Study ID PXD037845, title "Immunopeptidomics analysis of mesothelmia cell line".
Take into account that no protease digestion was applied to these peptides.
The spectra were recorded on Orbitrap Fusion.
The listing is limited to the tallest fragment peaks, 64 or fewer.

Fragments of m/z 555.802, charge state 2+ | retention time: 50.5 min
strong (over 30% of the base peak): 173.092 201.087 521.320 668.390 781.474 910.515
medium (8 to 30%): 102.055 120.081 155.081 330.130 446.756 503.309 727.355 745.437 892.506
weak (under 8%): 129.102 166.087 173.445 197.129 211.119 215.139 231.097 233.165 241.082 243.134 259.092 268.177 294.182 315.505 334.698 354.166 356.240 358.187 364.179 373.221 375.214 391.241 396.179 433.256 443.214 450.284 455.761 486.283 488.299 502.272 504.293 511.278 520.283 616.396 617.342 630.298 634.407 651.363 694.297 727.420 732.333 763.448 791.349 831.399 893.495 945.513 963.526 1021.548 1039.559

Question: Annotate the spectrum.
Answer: 668.39 is y5, 910.52 is y7, 781.47 is y6, 201.09 is b2, 173.09 is a2, 521.32 is y4, 330.13 is b3, 120.08 is imm(F), 503.31 is y4-H2O, 892.51 is y7-H2O, 102.06 is imm(E), 446.76 is y7-H2O^2+, 215.14 is int EL-CO, 511.28 is y8-H2O^2+, 450.28 is y3, 259.09 is int EE, 334.70 is y5^2+, 504.29 is y4-NH3, 651.36 is y5-NH3, 375.21 is int FAR, 356.24 is int ARK, 1039.56 is y8, 294.18 is y2, 433.26 is y3-NH3, 1021.55 is y8-H2O, 455.76 is y7^2+, 893.50 is y7-NH3, 166.09 is y1, 488.30 is int LFAR, 391.24 is y6^2+, 520.28 is y8^2+, 241.08 is int EE-H2O, 243.13 is int EL, 231.10 is int EE-CO, 945.51 is b8, 443.21 is b4

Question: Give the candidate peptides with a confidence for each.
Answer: AEELFARKF
ID confidence: confident, 99%

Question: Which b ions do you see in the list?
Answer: b2, b3, b4 and b8.